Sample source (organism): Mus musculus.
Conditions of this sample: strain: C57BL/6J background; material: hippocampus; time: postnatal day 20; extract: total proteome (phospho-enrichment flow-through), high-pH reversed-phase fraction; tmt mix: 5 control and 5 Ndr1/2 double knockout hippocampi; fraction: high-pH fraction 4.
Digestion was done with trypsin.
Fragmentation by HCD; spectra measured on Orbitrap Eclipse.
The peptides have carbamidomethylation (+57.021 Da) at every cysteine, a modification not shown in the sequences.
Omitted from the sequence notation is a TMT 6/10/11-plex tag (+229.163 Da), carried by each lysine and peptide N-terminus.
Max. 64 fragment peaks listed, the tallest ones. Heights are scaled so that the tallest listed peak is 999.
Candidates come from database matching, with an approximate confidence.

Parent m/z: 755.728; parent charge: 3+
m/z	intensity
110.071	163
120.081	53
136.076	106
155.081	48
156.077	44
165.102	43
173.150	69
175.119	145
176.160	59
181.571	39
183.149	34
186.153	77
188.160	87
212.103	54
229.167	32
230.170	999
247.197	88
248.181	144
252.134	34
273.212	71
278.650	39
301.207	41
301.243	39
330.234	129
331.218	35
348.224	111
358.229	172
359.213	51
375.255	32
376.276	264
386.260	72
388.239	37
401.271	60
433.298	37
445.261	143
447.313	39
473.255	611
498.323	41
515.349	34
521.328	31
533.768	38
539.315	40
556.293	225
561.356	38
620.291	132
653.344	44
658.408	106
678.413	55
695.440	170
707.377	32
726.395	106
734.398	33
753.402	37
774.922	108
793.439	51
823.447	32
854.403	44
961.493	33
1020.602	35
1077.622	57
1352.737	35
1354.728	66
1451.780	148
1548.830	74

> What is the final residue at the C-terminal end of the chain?
R, that is, arginine.

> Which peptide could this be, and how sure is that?
- QDM[+15.9949]PPPGGYGPIDYKR, confident, 99%

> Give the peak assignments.
230.170  cleaved tag
473.255  b2
556.293  b3-CH4SO
358.229  b1
695.440  y3
1451.780  y11
175.119  y1
445.261  a2
620.291  b3
330.234  a1
348.224  y3 2+
774.922  y12 2+
726.395  y11 2+
136.076  Imm-Y
1548.830  y12
1354.728  y10
1077.622  y7
678.413  y3-NH3
212.103  internal-PGG
793.439  y4-NH3
155.081  internal-PG
653.344  b4-CH4SO
539.315  y7 2+
1020.602  y6
515.349  y2-NH3
252.134  internal-PPG
961.493  b8-CH4SO
734.398  precursor-CH4SO 3+
823.447  y13 2+
521.328  internal-YK